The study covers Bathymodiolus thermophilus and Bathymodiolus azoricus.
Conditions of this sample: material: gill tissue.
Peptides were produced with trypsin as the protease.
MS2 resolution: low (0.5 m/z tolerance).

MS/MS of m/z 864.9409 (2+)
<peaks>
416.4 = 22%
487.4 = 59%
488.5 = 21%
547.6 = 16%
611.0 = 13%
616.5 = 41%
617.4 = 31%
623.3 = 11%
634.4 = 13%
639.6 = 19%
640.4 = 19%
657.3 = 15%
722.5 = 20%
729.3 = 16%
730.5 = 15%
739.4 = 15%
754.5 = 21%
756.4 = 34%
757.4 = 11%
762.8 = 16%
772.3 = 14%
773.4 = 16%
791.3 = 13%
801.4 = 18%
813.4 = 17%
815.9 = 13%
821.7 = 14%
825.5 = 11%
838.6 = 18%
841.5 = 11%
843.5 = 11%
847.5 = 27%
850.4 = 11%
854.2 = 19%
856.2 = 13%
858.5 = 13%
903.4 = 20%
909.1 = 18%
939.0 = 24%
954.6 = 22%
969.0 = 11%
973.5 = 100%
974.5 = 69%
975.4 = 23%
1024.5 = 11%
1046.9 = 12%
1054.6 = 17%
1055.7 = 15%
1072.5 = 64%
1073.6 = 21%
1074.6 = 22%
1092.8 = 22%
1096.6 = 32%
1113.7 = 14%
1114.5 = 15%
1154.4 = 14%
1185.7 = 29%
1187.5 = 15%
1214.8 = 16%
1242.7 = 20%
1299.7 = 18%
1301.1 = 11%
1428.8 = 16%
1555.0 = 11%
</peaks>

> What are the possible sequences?
VSNENLVDELEAQIR [near certain]

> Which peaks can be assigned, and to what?
y3 = 416.4, y4 = 487.4, y4+i = 488.5, y5 = 616.5, b6-NH3 = 640.4, b6 = 657.3, b7-NH3 = 739.4, b7 = 756.4, b7+i = 757.4, y7-NH3 = 841.5, a8 = 843.5, parent-H2O(2+) = 856.2, y7 = 858.5, y8 = 973.5, y8+i = 974.5, y9 = 1072.5, y9+i = 1073.6, b10-NH3 = 1096.6, b10 = 1113.7, y10 = 1185.7, b11 = 1242.7, y11 = 1299.7, y12 = 1428.8, b14 = 1555.0

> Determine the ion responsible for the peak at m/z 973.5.
Assignment for m/z 973.5: y8, i.e. the last 8 residues (DELEAQIR), charge 1+.